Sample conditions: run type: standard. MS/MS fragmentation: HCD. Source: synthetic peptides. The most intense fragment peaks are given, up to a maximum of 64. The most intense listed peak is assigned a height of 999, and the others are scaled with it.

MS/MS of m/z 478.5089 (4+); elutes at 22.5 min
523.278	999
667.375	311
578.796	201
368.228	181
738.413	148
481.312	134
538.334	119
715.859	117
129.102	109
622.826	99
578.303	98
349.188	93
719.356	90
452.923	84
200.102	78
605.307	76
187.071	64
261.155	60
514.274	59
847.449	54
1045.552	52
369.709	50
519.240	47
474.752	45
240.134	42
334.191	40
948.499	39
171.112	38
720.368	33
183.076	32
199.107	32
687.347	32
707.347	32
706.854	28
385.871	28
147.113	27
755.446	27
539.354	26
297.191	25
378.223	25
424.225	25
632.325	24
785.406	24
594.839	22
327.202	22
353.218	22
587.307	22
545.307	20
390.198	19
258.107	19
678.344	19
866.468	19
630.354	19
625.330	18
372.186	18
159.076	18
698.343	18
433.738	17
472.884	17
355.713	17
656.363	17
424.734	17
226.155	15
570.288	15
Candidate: KPAALGEAQPTKSLEENK, 99%
PTMs: none | Elemental formula: C82H139N23O29 | Error: -2.3 ppm | Share of listed intensity explained: 88% | Bonds covered: 16 of 17 | Order not fixed by the main ion series: K1-P2
Fragment ions: 147.113: y1+ | 261.155: y2+ | 390.198: y3+ | 519.240: y4+ | 632.325: y5+ | 719.356: y6+ | 847.449: y7+ | 424.225: y7++ | 948.499: y8+ | 474.752: y8++ | 1045.552: y9+ | 523.278: y9++ | 349.188: y9+++ | 587.307: y10++ | 622.826: y11++ | 687.347: y12++ | 715.859: y13++ | 226.155: b2+ | 297.191: b3+ | 368.228: b4+ | 481.312: b5+ | 538.334: b6+ | 667.375: b7+ | 334.191: b7++ | 738.413: b8+ | 369.709: b8++ | 866.468: b9+ | 433.738: b9++ | 129.102: y1-H2O+ | 372.186: y3-H2O+ | 514.274: y9-H2O++ | 578.303: y10-H2O++ | 578.796: y10-NH3++ | 678.344: y12-H2O++ | 706.854: y13-H2O++ | 707.347: y13-NH3++ | 424.734: b9-H2O++ | 159.076: GE-CO internal | 171.112: LG internal | 187.071: GE internal | 199.107: PT internal | 200.102: AQ internal | 240.134: PAA internal | 258.107: GEA internal | 327.202: PTK internal | 353.218: PAAL internal | 656.363: PTKSLE internal